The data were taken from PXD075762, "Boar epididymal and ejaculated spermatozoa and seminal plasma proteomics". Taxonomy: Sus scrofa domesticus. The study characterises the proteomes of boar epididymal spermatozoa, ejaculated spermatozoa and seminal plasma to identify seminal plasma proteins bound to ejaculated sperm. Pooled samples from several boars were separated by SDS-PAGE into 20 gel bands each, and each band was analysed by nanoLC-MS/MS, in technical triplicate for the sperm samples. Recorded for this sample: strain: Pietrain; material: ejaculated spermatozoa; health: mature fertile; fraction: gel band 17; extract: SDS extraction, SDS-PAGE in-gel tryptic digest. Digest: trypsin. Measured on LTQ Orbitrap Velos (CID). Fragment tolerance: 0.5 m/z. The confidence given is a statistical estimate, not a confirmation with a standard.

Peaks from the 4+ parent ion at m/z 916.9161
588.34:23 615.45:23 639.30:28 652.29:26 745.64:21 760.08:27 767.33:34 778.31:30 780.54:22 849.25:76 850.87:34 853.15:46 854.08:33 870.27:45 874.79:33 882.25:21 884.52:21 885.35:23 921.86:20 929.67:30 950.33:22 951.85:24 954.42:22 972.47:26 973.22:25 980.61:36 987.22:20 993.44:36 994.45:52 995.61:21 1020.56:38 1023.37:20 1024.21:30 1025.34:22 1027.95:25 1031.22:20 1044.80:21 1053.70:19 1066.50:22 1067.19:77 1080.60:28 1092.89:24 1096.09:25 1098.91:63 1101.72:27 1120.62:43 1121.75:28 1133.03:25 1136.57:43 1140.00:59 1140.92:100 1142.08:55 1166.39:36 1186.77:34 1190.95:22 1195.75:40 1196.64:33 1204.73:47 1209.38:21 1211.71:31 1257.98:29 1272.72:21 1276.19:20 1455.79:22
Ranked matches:
- GLAEGDHGFHVHQFGDNTQGC(+57.02)TSAGPHFNPESKK at M+1 (85%)
- another sequence or form (15%)
Intensity explained: 23%
Stretches of unproven order: G1-E4, G5-F9, H10-V11, H12-Q13, F14-D16, N17-G20, T22-S23, A24-N29, P30-E31, S32-K34
Annotated peaks:
y5+	588.34
y14++	780.54
b16++	853.15
b9+	884.52
y18++	980.61
y20++ or y9-NH3+	1066.50
y30+++	1098.91
b31+++	1101.72
b11+	1120.62
b11+ iso1	1121.75
b21++	1133.03
y21++	1140.00
y11+	1211.71
y23++	1272.72